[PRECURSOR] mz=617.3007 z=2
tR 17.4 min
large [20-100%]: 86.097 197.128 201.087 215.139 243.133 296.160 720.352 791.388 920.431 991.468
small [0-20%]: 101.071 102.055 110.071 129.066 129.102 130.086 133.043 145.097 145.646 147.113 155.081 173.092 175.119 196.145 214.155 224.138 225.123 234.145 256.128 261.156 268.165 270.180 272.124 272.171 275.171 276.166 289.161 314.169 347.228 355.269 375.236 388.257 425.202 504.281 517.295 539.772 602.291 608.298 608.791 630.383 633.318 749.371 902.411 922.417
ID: EIAEASEEVTR [secure]
Modifications: none
Monoisotopic mass: 1232.5885 Da
Precursor mass error: -1.3 ppm
Intensity explained: 78%
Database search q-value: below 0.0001
Species: Nezara viridula
Precursor neutral mass: 1232.587 Da
Stretches of unproven order: E1-I2
Peak annotations: 86.097 -> immonium L/I, 102.055 -> a1, 173.092 -> int. AE-CO, 175.119 -> y1, 201.087 -> int. AE, 215.139 -> a2, 225.123 -> b2-H2O, 243.133 -> b2, 272.124 -> int. AEA, 276.166 -> y2, 296.160 -> b3-H2O, 314.169 -> b3, 375.236 -> y3, 425.202 -> b4-H2O, 504.281 -> y4, 608.298 -> precursor-H2O++, 608.791 -> precursor-NH3++, 633.318 -> y5, 720.352 -> y6, 791.388 -> y7, 902.411 -> y8-H2O, 920.431 -> y8, 991.468 -> y9

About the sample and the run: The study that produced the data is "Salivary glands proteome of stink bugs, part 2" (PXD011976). The sample comes from Nezara viridula. Cleavage enzyme: trypsin. The mass spectrometer used for acquisition was Q Exactive Plus.